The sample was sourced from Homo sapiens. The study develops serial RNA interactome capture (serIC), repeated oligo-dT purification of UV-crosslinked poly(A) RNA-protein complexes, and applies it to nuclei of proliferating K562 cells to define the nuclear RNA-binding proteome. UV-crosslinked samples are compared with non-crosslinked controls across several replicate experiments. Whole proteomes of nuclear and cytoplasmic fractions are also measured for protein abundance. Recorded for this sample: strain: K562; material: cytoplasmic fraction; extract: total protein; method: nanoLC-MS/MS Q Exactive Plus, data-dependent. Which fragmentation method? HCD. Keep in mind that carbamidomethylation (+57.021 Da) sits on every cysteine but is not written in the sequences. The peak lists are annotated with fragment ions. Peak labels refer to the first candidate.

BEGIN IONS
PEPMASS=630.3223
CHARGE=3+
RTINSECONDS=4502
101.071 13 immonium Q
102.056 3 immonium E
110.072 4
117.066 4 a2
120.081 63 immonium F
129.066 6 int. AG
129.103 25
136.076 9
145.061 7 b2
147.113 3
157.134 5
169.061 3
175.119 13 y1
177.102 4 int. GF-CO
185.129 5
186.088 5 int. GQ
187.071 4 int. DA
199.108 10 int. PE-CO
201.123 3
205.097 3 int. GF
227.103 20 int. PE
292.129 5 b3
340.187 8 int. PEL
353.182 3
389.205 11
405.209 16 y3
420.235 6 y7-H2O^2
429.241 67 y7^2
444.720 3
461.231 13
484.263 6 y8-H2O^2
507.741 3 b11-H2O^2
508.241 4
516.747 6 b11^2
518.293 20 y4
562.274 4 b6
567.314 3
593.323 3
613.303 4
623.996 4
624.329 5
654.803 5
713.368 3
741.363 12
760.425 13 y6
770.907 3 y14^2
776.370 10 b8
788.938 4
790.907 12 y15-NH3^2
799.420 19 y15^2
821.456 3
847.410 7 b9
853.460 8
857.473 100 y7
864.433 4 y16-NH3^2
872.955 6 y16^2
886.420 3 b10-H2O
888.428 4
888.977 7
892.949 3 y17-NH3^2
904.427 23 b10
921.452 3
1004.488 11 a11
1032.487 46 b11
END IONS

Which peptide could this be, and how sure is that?
SGFGGRVDAGQPELLTER (confidence 99%)